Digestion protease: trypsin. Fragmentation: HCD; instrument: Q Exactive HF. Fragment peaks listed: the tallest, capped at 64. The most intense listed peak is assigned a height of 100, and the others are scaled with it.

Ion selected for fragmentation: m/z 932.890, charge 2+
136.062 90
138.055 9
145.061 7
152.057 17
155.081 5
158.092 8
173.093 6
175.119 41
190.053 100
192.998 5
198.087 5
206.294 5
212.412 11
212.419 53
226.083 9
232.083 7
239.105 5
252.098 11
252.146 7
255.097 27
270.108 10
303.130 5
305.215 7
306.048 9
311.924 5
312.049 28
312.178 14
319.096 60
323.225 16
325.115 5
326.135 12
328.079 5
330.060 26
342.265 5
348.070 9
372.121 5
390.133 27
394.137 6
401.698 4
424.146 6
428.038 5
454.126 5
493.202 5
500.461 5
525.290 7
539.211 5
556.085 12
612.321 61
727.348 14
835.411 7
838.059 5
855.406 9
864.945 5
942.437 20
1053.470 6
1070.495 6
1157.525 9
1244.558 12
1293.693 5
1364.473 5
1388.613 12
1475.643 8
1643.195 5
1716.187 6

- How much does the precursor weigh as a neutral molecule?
  The value is 1863.765 Da, the product of (m/z − 1.00728) and 2.

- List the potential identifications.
  (ac)-M(ox)EASGSSSQSQDSGGVHR
Confidence: 99%

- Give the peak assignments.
  y1	175.119
y2	312.178
y5	525.290
y6	612.321
y7	727.348
y8	855.406
y9	942.437
y10	1070.495
y11	1157.525
y12	1244.558
y14	1388.613
y15	1475.643
b1	190.053
b2	319.096
b3	390.133
y1-NH3	158.092
y10-NH3	1053.470
b2-CH4SO	255.097
b3-CH4SO	326.135
b3-H2O	372.121
int(SG)	145.061
int(SSQ)	303.130

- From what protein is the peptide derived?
  Transmembrane protein 40 (Tmem40, Q4FJU9), residues 1 to 18.

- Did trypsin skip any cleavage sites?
  None present.

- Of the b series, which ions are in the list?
  b1, b2 and b3.